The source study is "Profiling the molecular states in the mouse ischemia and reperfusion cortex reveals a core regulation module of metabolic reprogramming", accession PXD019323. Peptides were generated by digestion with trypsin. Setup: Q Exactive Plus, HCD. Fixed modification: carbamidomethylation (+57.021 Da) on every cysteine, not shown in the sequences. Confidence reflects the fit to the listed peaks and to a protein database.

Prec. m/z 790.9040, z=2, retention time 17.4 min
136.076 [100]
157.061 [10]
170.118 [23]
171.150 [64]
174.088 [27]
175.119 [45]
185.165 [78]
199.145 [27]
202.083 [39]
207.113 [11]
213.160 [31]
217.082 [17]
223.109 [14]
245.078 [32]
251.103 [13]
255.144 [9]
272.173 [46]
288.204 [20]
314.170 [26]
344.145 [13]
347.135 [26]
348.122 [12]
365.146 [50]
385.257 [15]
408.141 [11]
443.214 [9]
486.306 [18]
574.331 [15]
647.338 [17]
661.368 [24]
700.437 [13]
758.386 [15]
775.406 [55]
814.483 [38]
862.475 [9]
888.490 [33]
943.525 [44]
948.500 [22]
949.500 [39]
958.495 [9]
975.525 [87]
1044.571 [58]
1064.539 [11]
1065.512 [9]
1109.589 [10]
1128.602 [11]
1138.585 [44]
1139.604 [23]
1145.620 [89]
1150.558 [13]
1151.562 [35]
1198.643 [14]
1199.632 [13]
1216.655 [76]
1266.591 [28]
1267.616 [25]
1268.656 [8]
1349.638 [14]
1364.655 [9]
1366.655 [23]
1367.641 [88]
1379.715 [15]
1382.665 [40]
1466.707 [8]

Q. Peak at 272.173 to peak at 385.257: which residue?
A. Observed difference: 113.084. Matching residue: leucine or isoleucine (L/I). Residue mass: 113.084.

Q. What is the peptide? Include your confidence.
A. NSYATTENK[+86.0368]TLPR
Probability: 0.90
Close rivals: -

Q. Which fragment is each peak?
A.
| m/z | ion |
|---|---|
| 136.076 | imm Y |
| 174.088 | a2+ |
| 175.119 | y1+ |
| 202.083 | b2+ |
| 223.109 | internal SY-CO |
| 251.103 | internal SY |
| 255.144 | y2-NH3+ |
| 272.173 | y2+ |
| 347.135 | b3-H2O+ |
| 348.122 | b3-NH3+ |
| 365.146 | b3+ |
| 385.257 | y3+ |
| 486.306 | y4+ |
| 700.437 | y5+ |
| 814.483 | y6+ |
| 943.525 | y7+ |
| 1044.571 | y8+ |
| 1128.602 | y9-NH3+ |
| 1145.620 | y9+ |
| 1198.643 | y10-H2O+ |
| 1199.632 | y10-NH3+ |
| 1216.655 | y10+ |
| 1379.715 | y11+ |

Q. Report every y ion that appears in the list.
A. y1, y2, y3, y4, y5, y6, y7, y8, y9, y10 and y11.